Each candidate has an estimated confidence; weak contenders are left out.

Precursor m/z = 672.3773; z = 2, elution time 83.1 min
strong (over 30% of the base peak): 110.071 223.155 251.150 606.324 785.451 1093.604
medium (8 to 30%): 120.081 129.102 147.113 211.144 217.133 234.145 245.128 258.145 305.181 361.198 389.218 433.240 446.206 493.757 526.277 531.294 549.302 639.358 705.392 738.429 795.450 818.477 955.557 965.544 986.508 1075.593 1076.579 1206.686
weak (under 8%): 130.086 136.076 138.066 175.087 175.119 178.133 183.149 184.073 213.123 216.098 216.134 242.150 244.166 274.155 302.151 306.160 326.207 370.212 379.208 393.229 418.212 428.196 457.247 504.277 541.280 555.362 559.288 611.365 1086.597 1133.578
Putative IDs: {"HIQFLVGPFASK": "confident"}
Calculated mass: 1342.7398 Da; Precursor mass error: +0.2 ppm; Explained intensity: 65%; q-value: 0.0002; Protein match: U3 small nucleolar RNA-associated protein 10 (A0A0F7SYG8); Precursor neutral mass: 1342.740 Da
Peak labels:
ion	m/z
imm. H	110.071
imm. F	120.081
y1-H2O	129.102
y1-NH3	130.086
y1	147.113
y2-H2O	216.134
int(PF-CO)	217.133
a2	223.155
y2	234.145
int(IQ)	242.150
int(PF)	245.128
b2	251.150
int(GPF)	302.151
y3	305.181
b3-H2O	361.198
b3	379.208
int(IQF)	389.218
b4	526.277
y5-H2O	531.294
y5	549.302
y6	606.324
a5	611.365
b5	639.358
y7	705.392
b6	738.429
b7	795.450
y8	818.477
y9	965.544
y10-H2O	1075.593
y10-NH3	1076.579
y10	1093.604
y11	1206.686

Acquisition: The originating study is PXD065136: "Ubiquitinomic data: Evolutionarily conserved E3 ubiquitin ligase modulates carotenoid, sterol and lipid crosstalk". The sample was obtained from Phaffia rhodozyma. Recorded for this sample: strain: CBS 6938; material: cells; time: 12 h culture; extract: K-ε-GG ubiquitin remnant peptide enrichment. For digestion, trypsin was used. Recorded with HCD fragmentation (instrument: Q Exactive HF-X).